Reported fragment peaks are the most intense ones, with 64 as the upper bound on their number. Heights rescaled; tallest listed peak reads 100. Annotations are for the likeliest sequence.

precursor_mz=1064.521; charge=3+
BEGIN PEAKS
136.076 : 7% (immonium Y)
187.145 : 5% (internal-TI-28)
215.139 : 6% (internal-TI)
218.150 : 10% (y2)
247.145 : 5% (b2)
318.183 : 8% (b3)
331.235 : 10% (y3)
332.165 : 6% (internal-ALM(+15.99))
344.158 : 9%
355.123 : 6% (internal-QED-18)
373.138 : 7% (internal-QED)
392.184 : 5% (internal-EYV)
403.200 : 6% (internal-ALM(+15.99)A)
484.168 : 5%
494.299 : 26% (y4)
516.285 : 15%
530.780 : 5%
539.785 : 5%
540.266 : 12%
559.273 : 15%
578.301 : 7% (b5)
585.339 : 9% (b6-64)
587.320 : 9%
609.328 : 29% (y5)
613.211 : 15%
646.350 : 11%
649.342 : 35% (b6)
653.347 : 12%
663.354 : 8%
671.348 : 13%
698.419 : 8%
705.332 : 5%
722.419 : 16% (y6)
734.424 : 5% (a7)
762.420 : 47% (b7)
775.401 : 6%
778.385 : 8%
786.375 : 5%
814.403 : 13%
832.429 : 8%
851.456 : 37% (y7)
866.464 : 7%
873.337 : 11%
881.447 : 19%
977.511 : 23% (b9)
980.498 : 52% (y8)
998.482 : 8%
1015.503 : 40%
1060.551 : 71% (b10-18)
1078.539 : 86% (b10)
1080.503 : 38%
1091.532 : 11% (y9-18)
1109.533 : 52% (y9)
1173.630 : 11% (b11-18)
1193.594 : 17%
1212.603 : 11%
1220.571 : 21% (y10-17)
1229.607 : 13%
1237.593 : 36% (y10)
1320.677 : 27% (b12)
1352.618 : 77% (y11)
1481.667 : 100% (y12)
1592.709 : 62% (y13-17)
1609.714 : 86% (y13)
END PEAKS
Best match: FVALM(+15.99)AISQTIEYVQEDQEEELDYIAK
Est. probability: 99%
Mods: oxidation on M5
Elemental formula: C142H219N31O50S
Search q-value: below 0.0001
Order not fixed by the main ion series: F1-V2, L4-M5, S8-Q9, I11-E12, Y13-V14, A26-K27

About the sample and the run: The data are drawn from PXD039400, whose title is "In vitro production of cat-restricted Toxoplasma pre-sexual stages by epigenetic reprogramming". Species listed for the study: Homo sapiens and Toxoplasma gondii RH. Sample conditions: strain: RH AP2XII-1 mAID / AP2XI-2 mAID; material: infected human foreskin fibroblast cells; genotype: AP2XII-1 and AP2XI-2 conditional double knockdown (auxin-inducible degron); treatment: indole-3-acetic acid (AP2 depletion); time: 48 h; medium: DMEM with 10% fetal bovine serum. Digested with trypsin. Instrument of acquisition: Q Exactive HF.